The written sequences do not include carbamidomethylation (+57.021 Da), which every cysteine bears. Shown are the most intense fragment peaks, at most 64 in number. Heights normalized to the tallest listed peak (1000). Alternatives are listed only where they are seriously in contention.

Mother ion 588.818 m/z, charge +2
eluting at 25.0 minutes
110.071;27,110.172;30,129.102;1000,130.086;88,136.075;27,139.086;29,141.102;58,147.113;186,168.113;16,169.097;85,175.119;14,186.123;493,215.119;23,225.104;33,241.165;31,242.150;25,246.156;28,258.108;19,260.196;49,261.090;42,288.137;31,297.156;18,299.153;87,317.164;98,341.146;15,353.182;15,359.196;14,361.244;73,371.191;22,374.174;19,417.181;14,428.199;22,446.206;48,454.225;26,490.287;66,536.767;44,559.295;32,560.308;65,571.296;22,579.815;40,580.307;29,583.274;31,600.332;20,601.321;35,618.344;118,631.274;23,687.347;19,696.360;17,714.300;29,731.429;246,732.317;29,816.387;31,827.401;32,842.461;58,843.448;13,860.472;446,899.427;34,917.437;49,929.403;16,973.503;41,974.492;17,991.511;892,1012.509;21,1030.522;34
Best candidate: GKMELQETIK [0.99]
Calculated monoisotopic mass: 1175.6220 Da | Matched intensity: 88% | Bonds covered: 9 of 9 | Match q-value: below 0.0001 | Taxon: Mus musculus | Observed mass: 1175.621 Da | Residues whose order the peaks leave open: none
Labelled peaks: y1-H2O at 129.102; y1-NH3 at 130.086; y1 at 147.113; b2-H2O at 168.113; b2-NH3 at 169.097; b2 at 186.123; LQ internal at 242.150; QE internal at 258.108; y2 at 260.196; ME internal at 261.090; b3-H2O at 299.153; b3 at 317.164; ELQ-H2O internal at 353.182; y3 at 361.244; ELQ internal at 371.191; MEL internal at 374.174; b4-H2O at 428.199; b4 at 446.206; y4 at 490.287; b5 at 559.295; y9^2 at 560.308; parent-H2O^2 at 579.815; parent-NH3^2 at 580.307; y5-H2O at 600.332; y5-NH3 at 601.321; y5 at 618.344; b6 at 687.347; y6 at 731.429; b7 at 816.387; y7-H2O at 842.461; y7-NH3 at 843.448; y7 at 860.472; b8-H2O at 899.427; b8 at 917.437; y8-H2O at 973.503; y8-NH3 at 974.492; y8 at 991.511; b9-H2O at 1012.509; b9 at 1030.522

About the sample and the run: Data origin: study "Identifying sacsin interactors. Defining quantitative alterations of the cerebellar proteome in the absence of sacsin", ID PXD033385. The study's record names Homo sapiens and Mus musculus. The sample: strain: C57BL/6; material: cerebellum; genotype: wild type; extract: whole tissue lysate (8 M urea); method: Orbitrap Exploris 480. The proteins underwent trypsin digestion. Fragmented by HCD.